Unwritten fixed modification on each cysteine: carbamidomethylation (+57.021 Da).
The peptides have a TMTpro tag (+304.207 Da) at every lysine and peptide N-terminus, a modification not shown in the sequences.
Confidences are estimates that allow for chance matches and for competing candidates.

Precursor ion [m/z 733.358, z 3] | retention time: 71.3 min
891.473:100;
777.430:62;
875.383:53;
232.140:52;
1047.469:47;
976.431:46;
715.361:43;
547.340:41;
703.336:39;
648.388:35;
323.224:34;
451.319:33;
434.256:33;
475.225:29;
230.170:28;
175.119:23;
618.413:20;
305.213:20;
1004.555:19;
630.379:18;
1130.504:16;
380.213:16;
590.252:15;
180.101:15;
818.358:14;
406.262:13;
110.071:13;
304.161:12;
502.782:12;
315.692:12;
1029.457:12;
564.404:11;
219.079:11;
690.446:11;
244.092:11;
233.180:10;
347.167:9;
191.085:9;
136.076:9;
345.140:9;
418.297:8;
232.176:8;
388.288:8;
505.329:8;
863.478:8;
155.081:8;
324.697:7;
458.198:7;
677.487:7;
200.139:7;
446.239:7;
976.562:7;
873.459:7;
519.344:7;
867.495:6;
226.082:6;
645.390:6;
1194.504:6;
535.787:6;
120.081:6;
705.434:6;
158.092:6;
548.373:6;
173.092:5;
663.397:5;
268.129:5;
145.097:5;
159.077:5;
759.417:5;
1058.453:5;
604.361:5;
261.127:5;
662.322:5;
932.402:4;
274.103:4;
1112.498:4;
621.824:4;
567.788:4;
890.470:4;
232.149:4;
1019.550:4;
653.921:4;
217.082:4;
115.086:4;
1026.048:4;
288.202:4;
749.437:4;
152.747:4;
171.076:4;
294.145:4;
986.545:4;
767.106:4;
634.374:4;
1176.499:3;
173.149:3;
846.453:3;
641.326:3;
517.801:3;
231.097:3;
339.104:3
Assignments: 175.12 y1 +R | 232.14 y2 +G | 347.17 y3 +D | 475.23 y4 +Q | 590.25 y5 +D | 703.34 y6 +L | 818.36 y7 +D | 875.38 y8 +G | 976.43 y9 +T | 1047.47 y10 +A | 1194.50 y11 +M[Oxidation] | 434.26 b1 +E | 547.34 b2 +I | 648.39 b3 +T | 777.43 b4 +E | 891.47 b5 +N | 1004.56 b6 +L | 158.09 y1-NH3 | 458.20 y4-NH3 | 1029.46 y10-H2O | 1130.50 y11-CH4SO | 1176.50 y11-H2O | 630.38 b3-H2O | 759.42 b4-H2O | 873.46 b5-H2O | 986.55 b6-H2O | 406.26 a1 | 519.34 a2 | 749.44 a4 | 863.48 a5 | 976.56 a6 | 145.10 AT-CO internal | 155.08 AT-H2O internal | 159.08 TG internal | 173.09 AT internal | 191.09 M[Oxidation]A-CO internal | 219.08 M[Oxidation]A internal | 226.08 EN-H2O internal | 231.10 TE internal | 244.09 EN internal | 261.13 LM[Oxidation] internal | 274.10 TGD internal | 345.14 TEN internal | 305.21 intact tag
Rank 1: EITENLM[Oxidation]ATGDLDQDGR
ID confidence: confident, 99%
Mods: oxidation on M7; Share of listed intensity explained: 63%; Bond coverage: 16 of 16; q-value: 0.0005; Source protein: Plastin-2 (LCP1, P13796); Protein positions: 52-68; Organism: Homo sapiens; Residues whose order the peaks leave open: none

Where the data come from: Organism of origin: Homo sapiens. Enzyme used for proteolysis: trypsin. Mass spectrometer: Orbitrap Exploris 480. Fragmentation method: HCD.